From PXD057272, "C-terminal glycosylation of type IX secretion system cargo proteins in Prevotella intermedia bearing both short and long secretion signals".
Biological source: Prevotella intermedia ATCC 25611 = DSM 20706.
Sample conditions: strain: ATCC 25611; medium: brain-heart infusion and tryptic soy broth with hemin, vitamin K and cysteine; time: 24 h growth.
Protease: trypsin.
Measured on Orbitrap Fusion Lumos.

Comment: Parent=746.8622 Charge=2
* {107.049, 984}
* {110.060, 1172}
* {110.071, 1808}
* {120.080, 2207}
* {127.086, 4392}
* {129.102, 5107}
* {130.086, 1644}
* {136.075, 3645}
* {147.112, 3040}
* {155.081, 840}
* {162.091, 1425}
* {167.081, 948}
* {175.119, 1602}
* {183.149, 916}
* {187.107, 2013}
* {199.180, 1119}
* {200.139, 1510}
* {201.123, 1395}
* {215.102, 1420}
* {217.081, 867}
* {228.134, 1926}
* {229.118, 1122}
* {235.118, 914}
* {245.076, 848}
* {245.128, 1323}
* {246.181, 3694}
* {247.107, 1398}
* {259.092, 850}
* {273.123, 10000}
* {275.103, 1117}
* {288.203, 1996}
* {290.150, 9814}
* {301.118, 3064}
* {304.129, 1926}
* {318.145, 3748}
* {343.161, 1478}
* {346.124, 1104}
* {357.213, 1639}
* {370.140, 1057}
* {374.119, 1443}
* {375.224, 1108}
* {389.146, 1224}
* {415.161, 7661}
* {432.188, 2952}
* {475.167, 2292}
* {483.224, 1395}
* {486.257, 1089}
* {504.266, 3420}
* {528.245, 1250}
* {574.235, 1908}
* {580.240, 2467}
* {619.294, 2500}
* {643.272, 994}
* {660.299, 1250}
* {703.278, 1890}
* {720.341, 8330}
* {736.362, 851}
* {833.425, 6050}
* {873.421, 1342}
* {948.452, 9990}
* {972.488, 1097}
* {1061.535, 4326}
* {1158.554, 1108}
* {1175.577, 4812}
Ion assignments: 147.112 is y1 +K; 246.181 is y2 +V; 375.224 is y3 +E; 504.266 is y4 +E; 619.294 is y5 +D; 720.341 is y6 +T; 833.425 is y7 +I; 948.452 is y8 +D; 1061.535 is y9 +L; 1175.577 is y10 +N; 155.081 is b1 +(+26)-Q; 318.145 is b2 +Y; 432.188 is b3 +N; 660.299 is b5 +LD; 129.102 is y1-18; 130.086 is y1-17; 357.213 is y3-18; 486.257 is y4-18; 1158.554 is y10-17; 301.118 is b2-17; 415.161 is b3-17; 528.245 is b4-17; 643.272 is b5-17; 127.086 is a1; 290.150 is a2; 200.139 is int(NL-28); 201.123 is int(LD-28); 217.081 is int(TD); 228.134 is int(NL); 229.118 is int(LD); 245.076 is int(DE); 259.092 is int(EE); 343.161 is int(NLD); 346.124 is int(TDE); 374.119 is int(DEE); 475.167 is int(TDEE); 136.075 is Imm-Y
Best candidate: (+26)-QYNLDITDEEVK
Posterior probability: 80%
Neutral mass: 1491.710 Da